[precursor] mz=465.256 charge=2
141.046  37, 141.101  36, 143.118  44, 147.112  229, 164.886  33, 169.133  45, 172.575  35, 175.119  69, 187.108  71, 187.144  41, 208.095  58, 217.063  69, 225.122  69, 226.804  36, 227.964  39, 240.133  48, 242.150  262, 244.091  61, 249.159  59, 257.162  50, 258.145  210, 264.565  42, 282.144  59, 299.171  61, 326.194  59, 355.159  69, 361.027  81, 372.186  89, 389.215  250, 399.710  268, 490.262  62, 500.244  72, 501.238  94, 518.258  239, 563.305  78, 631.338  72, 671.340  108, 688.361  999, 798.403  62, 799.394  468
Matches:
1. IQGLENQK, probability 99%
Elemental formula: C39H68N12O14 | Share of listed intensity explained: 77% | Bonds covered: 5 of 7 | Protein match: Formyl transferase N-terminal domain-containing protein (B9G79_03630, A0A1Z3N5N2)
Peak annotations: 147.112 -> y1 | 225.122 -> b2-NH3 | 242.150 -> b2 | 244.091 -> int. EN | 257.162 -> y2-H2O | 258.145 -> y2-NH3 | 282.144 -> b3-NH3 | 299.171 -> b3 | 372.186 -> y3-NH3 | 389.215 -> y3 | 399.710 -> y7-H2O^2 | 500.244 -> y4-H2O | 501.238 -> y4-NH3 | 518.258 -> y4 | 631.338 -> y5 | 671.340 -> y6-NH3 | 688.361 -> y6 | 798.403 -> y7-H2O | 799.394 -> y7-NH3

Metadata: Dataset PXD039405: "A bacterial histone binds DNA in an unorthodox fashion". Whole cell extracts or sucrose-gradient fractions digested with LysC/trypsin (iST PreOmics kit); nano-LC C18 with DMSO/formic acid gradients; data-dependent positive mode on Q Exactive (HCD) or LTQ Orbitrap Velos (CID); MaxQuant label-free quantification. Conditions of this sample: organism: Bdellovibrio bacteriovorus; material: cells; extract: whole cell extract; method: Q Exactive, HCD, 120 min gradient. Enzyme used for proteolysis: trypsin. Fragmentation = HCD.